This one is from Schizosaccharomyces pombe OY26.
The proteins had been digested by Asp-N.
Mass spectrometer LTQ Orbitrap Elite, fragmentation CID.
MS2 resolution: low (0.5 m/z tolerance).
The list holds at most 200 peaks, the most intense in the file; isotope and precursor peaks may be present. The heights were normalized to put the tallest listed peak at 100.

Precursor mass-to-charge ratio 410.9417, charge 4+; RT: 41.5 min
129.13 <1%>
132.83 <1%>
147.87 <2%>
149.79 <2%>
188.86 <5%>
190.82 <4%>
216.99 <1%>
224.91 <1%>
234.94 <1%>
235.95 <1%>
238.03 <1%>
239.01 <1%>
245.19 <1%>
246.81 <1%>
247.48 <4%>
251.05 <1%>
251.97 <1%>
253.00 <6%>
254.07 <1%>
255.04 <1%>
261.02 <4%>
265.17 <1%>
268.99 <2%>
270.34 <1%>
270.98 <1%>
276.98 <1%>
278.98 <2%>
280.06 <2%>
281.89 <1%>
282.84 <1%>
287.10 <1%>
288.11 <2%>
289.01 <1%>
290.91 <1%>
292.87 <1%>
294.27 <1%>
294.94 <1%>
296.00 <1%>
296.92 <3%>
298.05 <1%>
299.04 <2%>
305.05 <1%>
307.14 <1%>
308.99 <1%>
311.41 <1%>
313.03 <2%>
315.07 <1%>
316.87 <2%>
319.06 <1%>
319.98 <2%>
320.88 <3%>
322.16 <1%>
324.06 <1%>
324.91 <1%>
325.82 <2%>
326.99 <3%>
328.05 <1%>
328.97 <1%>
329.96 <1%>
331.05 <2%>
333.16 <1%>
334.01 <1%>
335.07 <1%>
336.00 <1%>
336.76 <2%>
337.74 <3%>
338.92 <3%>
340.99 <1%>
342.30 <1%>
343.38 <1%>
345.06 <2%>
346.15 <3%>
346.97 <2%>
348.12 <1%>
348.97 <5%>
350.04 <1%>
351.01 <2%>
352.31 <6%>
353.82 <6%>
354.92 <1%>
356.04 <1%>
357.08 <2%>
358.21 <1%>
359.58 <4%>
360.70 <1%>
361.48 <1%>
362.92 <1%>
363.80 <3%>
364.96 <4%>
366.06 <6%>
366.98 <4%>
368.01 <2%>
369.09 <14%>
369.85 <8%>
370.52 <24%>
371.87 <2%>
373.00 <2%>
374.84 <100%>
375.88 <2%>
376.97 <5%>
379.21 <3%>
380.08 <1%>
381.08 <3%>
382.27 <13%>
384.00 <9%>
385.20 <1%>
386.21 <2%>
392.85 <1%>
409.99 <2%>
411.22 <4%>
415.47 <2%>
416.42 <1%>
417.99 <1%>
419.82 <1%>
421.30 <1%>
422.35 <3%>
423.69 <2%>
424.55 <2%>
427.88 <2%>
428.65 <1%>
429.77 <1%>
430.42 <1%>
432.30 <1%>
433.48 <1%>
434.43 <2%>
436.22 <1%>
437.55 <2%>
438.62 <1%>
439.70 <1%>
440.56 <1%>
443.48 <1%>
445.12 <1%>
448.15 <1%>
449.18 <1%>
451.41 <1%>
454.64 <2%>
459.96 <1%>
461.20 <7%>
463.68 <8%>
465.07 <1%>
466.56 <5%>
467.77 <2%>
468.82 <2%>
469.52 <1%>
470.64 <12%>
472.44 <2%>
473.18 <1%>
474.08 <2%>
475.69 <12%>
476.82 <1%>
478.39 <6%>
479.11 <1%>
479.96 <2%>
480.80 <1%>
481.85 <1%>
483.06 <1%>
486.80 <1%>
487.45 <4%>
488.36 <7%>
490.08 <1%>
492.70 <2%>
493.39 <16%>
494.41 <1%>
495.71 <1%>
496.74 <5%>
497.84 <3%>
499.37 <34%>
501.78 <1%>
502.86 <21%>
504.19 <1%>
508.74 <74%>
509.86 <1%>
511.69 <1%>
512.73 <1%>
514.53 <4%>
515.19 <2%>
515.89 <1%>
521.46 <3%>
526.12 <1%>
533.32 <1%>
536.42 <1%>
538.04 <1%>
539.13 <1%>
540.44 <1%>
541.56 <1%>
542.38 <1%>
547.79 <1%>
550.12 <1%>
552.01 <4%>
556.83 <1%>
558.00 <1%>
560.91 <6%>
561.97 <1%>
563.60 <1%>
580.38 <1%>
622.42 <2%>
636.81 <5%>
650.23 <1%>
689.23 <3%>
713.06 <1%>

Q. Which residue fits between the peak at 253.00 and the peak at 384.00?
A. gap=131.00; residue=methionine (M); residue mass=131.04

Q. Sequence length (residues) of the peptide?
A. The peptide is 13 residues long.

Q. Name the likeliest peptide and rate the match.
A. DHMHEGKC[Carbamidomethyl]IRC[Carbamidomethyl]VV
Posterior probability: 99%

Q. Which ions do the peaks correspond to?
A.
  253.00 b2
  384.00 b3
  463.68 y11+++
  475.69 b11+++
  508.74 b12+++

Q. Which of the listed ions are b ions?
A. b2, b3, b11 and b12.

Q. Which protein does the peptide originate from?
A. Probable S-(hydroxymethyl)glutathione dehydrogenase 1 (SPBC1539.07c, P78870), residues 361 to 373.